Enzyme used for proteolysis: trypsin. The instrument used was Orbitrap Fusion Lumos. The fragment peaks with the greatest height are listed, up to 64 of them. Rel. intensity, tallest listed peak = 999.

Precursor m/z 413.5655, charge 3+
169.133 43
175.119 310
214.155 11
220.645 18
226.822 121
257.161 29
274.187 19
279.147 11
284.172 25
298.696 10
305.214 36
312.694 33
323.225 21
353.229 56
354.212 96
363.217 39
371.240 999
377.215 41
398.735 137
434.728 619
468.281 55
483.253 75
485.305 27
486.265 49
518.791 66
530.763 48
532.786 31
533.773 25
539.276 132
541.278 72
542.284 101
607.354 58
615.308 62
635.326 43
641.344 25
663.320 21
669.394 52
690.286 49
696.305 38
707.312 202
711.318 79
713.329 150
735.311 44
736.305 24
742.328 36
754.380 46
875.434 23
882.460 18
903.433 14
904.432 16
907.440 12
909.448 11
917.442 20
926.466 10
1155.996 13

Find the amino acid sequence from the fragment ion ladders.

Given a precursor m/z of 413.5655 and a charge of 3+, the neutral mass equals 1237.675 Da.

y ladder (C-terminus first), start = water + proton (19.018):
y1 175.119: +156.101 = R
y2 274.187: +99.068 = V
y3 371.240: +97.053 = P
y4 486.265: +115.025 = D
y5 615.308: +129.043 = E
Last y ion to MH+: 623.37 = tentatively R + Y, after taking off the terminal +304.21, order unknown

From these steps alone: <623.37>EDPVR.

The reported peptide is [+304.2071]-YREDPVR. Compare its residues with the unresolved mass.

623.37 = [+304.2071]-YR (calculated 623.372)
Calculated mass 1237.674 Da; observed 1237.675 Da.

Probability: 99%
Fragment matches: 175.119: y1; 257.161: y2-NH3; 274.187: y2; 305.214: cleaved tag; 312.694: b2^2+; 353.229: y3-H2O; 354.212: y3-NH3; 371.240: y3; 377.215: b3^2+; 434.728: b4^2+; 468.281: b1; 483.253: b5^2+; 486.265: y4; 532.786: b6^2+; 607.354: b2-NH3; 615.308: y5; 754.380: y6-NH3